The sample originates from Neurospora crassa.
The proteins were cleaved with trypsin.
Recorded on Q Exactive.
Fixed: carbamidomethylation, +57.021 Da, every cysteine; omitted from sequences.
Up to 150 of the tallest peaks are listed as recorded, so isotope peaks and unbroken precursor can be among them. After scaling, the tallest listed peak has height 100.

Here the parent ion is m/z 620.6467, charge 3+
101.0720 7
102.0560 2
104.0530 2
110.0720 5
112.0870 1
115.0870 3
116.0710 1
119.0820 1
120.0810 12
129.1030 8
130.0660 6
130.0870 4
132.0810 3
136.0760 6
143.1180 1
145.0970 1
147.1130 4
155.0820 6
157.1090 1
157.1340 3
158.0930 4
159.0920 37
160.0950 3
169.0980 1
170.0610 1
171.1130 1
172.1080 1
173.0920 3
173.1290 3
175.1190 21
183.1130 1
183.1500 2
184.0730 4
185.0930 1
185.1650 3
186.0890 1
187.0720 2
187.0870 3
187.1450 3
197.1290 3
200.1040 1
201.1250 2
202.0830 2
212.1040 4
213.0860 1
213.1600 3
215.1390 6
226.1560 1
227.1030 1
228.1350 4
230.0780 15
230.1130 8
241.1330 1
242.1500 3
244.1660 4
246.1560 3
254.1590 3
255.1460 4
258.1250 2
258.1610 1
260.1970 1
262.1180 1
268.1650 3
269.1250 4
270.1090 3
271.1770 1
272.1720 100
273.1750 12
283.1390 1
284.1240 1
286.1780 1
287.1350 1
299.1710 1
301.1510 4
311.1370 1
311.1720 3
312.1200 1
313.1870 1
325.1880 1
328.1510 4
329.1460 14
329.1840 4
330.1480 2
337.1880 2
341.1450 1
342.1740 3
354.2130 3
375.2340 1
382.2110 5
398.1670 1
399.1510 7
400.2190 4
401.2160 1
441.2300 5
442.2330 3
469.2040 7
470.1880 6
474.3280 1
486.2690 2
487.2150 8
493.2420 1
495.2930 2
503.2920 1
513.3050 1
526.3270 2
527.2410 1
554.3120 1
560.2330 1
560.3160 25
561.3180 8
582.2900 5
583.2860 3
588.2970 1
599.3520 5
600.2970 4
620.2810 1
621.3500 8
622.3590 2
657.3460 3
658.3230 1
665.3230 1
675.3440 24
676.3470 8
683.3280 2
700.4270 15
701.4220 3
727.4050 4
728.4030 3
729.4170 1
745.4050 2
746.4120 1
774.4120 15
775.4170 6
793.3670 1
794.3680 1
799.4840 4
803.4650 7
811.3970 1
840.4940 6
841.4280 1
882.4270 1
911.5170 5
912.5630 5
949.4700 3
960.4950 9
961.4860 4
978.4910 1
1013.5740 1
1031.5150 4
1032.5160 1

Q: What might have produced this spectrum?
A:
1) QTADAITQAWVDGQSLR (almost certain, 99%)

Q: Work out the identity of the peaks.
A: imm. W = 159.0920, y5 = 560.3160, y6 = 675.3440, y1 = 175.1190, y7 = 774.4120, y8 = 960.4950, b5 = 487.2150, y6 isotope = 676.3470, b2 = 230.1130, y5 isotope = 561.3180, a1 = 101.0720, b5-H2O = 469.2040, b4-NH3 = 399.1510, y7 isotope = 775.4170, b5-NH3 = 470.1880, b6-H2O = 582.2900, b3 = 301.1510, b6 = 600.2970, b2-H2O = 212.1040, y1-NH3 = 158.0930, internal QSL = 329.1840, y9 = 1031.5150, internal QSL-H2O = 311.1720, internal AIT-H2O = 268.1650, imm. W isotope = 160.0950, b7-H2O = 683.3280, y4-NH3 = 486.2690, y3 = 375.2340, b4-H2O = 398.1670, y9 isotope = 1032.5160, b3-NH3 = 284.1240, b9-H2O = 882.4270, b3-H2O = 283.1390, y2-NH3 = 271.1770, y4 = 503.2920, b8-H2O = 811.3970, y6-NH3 = 658.3230, b2-NH3 = 213.0860, y1-H2O = 157.1090, imm. R-NH3 = 112.0870, internal AIT = 286.1780

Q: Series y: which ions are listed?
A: y1, y3, y4, y5, y6, y7, y8 and y9.

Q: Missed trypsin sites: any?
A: None were missed.